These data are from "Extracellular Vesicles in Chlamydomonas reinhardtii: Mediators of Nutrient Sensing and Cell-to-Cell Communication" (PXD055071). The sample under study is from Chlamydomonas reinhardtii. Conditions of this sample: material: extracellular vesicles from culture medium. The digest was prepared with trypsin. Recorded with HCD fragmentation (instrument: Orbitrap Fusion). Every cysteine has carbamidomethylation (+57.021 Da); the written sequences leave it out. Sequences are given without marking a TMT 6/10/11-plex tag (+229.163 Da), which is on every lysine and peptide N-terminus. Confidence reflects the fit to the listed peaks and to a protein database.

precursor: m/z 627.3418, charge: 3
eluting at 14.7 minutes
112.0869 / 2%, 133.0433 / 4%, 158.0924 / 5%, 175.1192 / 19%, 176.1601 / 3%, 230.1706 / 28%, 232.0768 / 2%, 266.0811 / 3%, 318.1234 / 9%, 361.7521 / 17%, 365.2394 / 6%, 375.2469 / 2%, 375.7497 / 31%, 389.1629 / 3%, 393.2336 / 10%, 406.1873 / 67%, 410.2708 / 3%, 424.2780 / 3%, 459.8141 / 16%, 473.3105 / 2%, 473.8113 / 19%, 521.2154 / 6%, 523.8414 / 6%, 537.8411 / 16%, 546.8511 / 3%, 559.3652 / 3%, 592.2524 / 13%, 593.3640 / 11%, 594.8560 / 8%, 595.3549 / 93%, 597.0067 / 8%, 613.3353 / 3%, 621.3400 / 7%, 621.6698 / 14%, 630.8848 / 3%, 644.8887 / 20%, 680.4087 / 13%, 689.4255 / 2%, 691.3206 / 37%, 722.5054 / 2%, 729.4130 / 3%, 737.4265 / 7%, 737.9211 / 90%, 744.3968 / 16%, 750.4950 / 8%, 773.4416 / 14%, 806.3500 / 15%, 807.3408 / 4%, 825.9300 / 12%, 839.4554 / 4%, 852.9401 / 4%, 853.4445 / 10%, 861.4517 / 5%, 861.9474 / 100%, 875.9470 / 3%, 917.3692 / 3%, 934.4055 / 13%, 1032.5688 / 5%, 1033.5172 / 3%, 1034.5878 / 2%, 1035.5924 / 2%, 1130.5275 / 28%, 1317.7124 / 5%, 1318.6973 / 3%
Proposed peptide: YKPVQDVADACR (99%)
Chemical formula: C76[13C]8H136N20[15N]2O24S | Error: +0.4 ppm | Bond coverage: 11 of 11
Assignments:
m/z 112.09: R-NH3 immonium
m/z 133.04: C(cam) immonium
m/z 158.09: y1-NH3
m/z 175.12: y1
m/z 230.17: whole tag
m/z 232.08: internal AC
m/z 318.12: y2-NH3
m/z 365.24: a1
m/z 375.75: b2 2+
m/z 389.16: y3-NH3
m/z 393.23: b1
m/z 406.19: y3
m/z 424.28: b3 2+
m/z 473.81: b4 2+
m/z 521.22: y4
m/z 537.84: b5 2+
m/z 592.25: y5
m/z 595.35: b6 2+
m/z 621.34: precursor-H2O 3+
m/z 621.67: precursor-NH3 3+
m/z 644.89: b7 2+
m/z 680.41: b8 2+
m/z 691.32: y6
m/z 722.51: a2
m/z 729.41: b9-NH3 2+
m/z 737.92: b9 2+
m/z 744.40: y11 2+
m/z 750.50: b2
m/z 773.44: b10 2+
m/z 806.35: y7
m/z 934.41: y8
m/z 1130.53: y10